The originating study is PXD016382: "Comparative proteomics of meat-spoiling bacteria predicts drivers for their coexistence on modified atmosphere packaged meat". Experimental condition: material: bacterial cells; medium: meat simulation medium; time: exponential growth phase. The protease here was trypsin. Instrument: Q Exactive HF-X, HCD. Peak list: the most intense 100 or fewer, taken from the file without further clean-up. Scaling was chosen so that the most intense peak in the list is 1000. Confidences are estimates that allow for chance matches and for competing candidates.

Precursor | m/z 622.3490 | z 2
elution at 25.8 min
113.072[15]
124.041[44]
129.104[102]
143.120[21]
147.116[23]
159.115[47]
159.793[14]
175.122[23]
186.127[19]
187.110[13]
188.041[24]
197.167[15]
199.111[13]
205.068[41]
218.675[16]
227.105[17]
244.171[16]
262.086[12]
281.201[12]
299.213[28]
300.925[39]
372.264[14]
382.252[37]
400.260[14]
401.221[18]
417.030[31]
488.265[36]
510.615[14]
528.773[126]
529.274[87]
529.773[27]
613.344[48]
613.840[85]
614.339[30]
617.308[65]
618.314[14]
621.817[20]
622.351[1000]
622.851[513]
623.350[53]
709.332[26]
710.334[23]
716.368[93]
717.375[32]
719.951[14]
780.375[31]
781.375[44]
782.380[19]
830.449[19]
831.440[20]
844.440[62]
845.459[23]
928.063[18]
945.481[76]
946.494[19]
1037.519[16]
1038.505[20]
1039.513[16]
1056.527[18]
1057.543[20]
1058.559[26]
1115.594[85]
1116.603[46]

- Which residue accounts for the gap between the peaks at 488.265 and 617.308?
  The residue matching the gap of 129.043 is glutamate (E), residue mass 129.043.

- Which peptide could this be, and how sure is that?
  KGLTQVEANQR, probability 99%

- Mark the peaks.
    175.122 y1
  488.265 y4
  617.308 y5
  716.368 y6
  844.440 y7
  945.481 y8
  1058.559 y9
  1115.594 y10
  186.127 b2
  299.213 b3
  400.260 b4
  281.201 b3-H2O
  382.252 b4-H2O
  372.264 a4
  613.344 precursor-H2O(2+)
  613.840 precursor-NH3(2+)
  622.351 precursor(2+)
  614.339 precursor-NH3(2+) isotope
  618.314 y5 isotope
  622.851 precursor(2+) isotope
  623.350 precursor(2+) 2nd isotope
  717.375 y6 isotope
  1116.603 y10 isotope